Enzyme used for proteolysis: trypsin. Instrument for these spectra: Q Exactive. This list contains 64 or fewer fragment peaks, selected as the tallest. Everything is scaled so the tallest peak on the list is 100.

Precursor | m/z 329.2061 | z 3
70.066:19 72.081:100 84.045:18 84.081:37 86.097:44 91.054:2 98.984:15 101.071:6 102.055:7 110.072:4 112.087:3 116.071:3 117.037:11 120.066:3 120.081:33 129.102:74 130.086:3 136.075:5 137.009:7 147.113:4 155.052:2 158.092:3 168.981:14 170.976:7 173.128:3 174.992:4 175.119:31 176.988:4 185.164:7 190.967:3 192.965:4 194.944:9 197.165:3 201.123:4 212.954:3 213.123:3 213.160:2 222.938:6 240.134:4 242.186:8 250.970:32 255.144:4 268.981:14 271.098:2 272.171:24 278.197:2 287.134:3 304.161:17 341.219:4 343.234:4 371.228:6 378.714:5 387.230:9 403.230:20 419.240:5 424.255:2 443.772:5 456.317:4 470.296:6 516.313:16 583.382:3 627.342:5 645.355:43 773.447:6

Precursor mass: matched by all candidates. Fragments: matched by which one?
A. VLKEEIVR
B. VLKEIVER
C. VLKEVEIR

VLKEIVER, listed as B. Tally of matched b and y ions: 8 for A, 11 for B and 8 for C.

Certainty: 99%
Interpreted peaks: [(72.081, "V immonium"), (84.045, "E-H2O immonium"), (84.081, "K-NH3 immonium"), (86.097, "L/I immonium"), (102.055, "E immonium"), (112.087, "R-NH3 immonium"), (158.092, "y1-NH3"), (175.119, "y1"), (185.164, "a2"), (213.160, "b2"), (242.186, "internal-LK"), (287.134, "y2-NH3"), (304.161, "y2"), (371.228, "internal-LKE"), (378.714, "y6-NH3^2"), (387.230, "y6^2"), (403.230, "y3"), (443.772, "y7^2"), (470.296, "b4"), (516.313, "y4"), (583.382, "b5"), (627.342, "y5-H2O"), (645.355, "y5"), (773.447, "y6")]